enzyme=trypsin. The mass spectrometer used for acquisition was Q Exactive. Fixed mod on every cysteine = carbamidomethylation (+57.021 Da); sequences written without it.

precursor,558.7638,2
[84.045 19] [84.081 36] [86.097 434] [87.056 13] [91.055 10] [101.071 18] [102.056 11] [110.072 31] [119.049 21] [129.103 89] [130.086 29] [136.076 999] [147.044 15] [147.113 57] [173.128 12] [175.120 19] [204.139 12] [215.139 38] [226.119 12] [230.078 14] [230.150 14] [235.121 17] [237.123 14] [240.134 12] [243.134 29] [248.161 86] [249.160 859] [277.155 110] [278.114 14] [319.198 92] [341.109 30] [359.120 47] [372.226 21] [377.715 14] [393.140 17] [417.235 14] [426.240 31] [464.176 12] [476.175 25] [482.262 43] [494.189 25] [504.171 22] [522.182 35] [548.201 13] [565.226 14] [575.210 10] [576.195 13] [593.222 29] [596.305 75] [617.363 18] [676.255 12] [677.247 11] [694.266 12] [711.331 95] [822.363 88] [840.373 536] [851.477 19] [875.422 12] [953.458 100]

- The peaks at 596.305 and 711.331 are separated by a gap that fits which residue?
  The match is aspartate (D): gap 115.026, residue mass 115.027.

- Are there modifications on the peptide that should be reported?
  None to report.

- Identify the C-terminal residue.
  Lysine, written K.

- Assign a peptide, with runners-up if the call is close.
  YIEDNYATK
Est. probability: 0.99

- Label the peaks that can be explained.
  147.113 -> y1; 248.161 -> y2; 319.198 -> y3; 482.262 -> y4; 596.305 -> y5; 711.331 -> y6; 840.373 -> y7; 953.458 -> y8; 277.155 -> b2; 129.103 -> y1-H2O; 130.086 -> y1-NH3; 230.150 -> y2-H2O; 822.363 -> y7-H2O; 249.160 -> a2; 215.139 -> int(IE-CO); 230.078 -> int(DN); 243.134 -> int(IE); 278.114 -> int(NY); 341.109 -> int(EDN-H2O); 359.120 -> int(EDN); 393.140 -> int(DNY); 464.176 -> int(DNYA); 522.182 -> int(EDNY); 84.045 -> E-H2O immonium; 84.081 -> K-NH3 immonium; 86.097 -> L/I immonium; 87.056 -> N immonium; 102.056 -> E immonium; 136.076 -> Y immonium

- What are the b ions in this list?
  b2.